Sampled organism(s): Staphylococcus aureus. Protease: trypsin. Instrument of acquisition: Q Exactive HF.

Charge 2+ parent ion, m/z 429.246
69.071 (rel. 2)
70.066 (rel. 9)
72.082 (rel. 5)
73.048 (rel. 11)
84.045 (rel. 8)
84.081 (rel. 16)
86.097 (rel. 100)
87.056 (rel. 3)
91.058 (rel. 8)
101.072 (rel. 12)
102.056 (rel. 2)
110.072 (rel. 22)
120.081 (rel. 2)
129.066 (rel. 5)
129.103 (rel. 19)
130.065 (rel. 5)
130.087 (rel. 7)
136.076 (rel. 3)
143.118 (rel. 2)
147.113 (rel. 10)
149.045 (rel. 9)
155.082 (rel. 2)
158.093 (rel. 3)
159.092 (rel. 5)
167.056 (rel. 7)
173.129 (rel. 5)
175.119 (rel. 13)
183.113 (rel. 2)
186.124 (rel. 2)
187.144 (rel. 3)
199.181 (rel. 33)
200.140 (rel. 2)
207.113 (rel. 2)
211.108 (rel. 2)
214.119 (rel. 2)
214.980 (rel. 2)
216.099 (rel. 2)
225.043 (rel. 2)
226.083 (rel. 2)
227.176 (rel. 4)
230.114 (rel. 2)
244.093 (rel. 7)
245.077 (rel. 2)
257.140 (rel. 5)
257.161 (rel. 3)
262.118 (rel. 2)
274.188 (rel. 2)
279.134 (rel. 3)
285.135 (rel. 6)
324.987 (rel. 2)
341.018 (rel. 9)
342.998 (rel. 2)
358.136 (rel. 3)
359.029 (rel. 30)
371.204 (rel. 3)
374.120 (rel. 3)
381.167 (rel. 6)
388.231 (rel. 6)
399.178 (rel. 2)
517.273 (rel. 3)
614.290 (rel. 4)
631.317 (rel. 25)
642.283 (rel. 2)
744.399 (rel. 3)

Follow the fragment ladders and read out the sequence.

Precursor: m/z 429.246; charge: 2+; neutral mass: 856.477 Da.

Reading from the C-terminal end, the y series starts at water plus a proton (19.018):
y1 175.119: +156.101 = R
y2 274.188: +99.069 = V
y3 388.231: +114.043 = N
y4 517.273: +129.042 = E
y5 631.317: +114.044 = N
y6 744.399: +113.082 = L/I
Last y -> MH+ (whole peptide): 113.09 = L/I

Spectrum assigned to LINENVR (calc. 856.477 Da). These steps cannot tell L from I.

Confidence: very high, 99%
Peak assignments: [(86.097, "L/I immonium"), (199.181, "a2"), (631.317, "y5"), (175.119, "y1"), (84.045, "E-H2O immonium"), (244.093, "int NE"), (388.231, "y3"), (72.082, "V immonium"), (614.290, "y5-NH3"), (227.176, "b2"), (358.136, "int NEN"), (517.273, "y4"), (257.161, "y2-NH3"), (744.399, "y6"), (158.093, "y1-NH3"), (87.056, "N immonium"), (371.204, "y3-NH3"), (102.056, "E immonium"), (226.083, "int NE-H2O"), (274.188, "y2"), (186.124, "int NV-CO"), (214.119, "int NV"), (216.099, "int NE-CO")]